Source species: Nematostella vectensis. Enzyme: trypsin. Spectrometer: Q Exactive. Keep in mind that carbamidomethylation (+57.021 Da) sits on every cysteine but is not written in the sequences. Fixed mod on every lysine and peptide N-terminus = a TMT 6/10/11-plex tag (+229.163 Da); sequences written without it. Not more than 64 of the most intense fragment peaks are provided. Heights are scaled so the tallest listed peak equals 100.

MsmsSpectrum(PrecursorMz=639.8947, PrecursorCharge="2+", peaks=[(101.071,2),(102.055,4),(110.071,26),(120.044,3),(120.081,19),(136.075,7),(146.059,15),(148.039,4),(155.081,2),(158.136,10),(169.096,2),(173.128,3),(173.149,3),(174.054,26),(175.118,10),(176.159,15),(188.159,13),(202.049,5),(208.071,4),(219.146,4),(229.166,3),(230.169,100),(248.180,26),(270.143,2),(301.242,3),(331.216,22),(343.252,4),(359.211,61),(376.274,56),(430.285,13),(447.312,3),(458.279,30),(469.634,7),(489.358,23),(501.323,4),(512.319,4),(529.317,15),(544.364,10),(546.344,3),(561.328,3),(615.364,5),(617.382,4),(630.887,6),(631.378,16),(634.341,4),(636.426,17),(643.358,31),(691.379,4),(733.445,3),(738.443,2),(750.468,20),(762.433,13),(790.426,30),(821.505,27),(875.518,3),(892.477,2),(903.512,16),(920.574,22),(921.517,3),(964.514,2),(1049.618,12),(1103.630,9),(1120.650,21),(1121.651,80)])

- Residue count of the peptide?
  Number of residues: 7.

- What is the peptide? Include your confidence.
  EVANFLK 0.99

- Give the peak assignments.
  102.055 Imm-E
120.081 Imm-F
230.169 intact tag
331.216 a1
359.211 b1
376.274 y1
430.285 a2
458.279 b2
489.358 y2
501.323 a3
529.317 b3
615.364 a4
630.887 p-H2O++
631.378 p-NH3++
636.426 y3
643.358 b4
733.445 y4-NH3
750.468 y4
762.433 a5
790.426 b5
821.505 y5
875.518 a6
903.512 b6
920.574 y6

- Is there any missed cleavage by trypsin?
  Missed cleavages: none.

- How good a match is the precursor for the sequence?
  The error is -0.1 ppm relative to the theoretical m/z of 639.8947.

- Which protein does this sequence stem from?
  Elongation factor 1-alpha (NEMVEDRAFT_v1g247215, A7SSW8), residues 173 to 179 (other genes whose proteins hold it: 1).

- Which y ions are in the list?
  y1, y2, y3, y4, y5 and y6.